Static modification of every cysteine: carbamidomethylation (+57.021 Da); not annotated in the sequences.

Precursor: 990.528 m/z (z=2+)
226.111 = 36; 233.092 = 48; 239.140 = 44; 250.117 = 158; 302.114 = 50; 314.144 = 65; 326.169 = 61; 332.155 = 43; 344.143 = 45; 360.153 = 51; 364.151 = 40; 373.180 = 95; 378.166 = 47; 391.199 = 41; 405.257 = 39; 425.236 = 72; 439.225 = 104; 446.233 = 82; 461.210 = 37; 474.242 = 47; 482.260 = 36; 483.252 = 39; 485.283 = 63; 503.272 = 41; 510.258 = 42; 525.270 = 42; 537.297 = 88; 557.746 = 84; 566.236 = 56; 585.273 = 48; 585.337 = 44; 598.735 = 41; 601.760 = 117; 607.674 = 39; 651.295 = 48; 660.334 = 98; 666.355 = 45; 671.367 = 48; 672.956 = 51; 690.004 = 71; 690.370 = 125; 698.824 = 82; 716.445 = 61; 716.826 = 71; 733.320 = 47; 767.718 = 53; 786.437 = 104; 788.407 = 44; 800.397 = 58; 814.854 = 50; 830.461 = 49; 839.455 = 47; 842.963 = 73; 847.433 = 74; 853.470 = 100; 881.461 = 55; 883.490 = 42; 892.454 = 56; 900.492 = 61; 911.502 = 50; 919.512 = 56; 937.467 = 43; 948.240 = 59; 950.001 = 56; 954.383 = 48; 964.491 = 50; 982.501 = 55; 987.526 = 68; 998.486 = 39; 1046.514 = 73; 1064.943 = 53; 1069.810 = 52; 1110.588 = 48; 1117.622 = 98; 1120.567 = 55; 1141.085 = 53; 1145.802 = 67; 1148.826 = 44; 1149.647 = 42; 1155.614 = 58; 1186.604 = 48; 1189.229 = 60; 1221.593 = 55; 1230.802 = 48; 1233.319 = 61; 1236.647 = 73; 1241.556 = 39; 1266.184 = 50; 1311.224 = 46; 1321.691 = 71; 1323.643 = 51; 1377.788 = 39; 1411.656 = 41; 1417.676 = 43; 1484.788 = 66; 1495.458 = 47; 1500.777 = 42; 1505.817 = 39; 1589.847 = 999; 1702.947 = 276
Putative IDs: not identified
Neutral mass: 1979.041 Da

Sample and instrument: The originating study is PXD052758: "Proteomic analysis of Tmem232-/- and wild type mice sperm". Source species: Mus musculus. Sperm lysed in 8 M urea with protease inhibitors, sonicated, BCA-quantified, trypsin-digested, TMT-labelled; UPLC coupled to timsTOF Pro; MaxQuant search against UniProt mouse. Experimental condition: material: sperm from caudal epididymis; time: 8 weeks old; multiplexed genotypes: Tmem232 knockout and wild type. For digestion, trypsin was used. Which instrument? timsTOF Pro. The software merged each recognised isotope cluster into one peak at charge 1.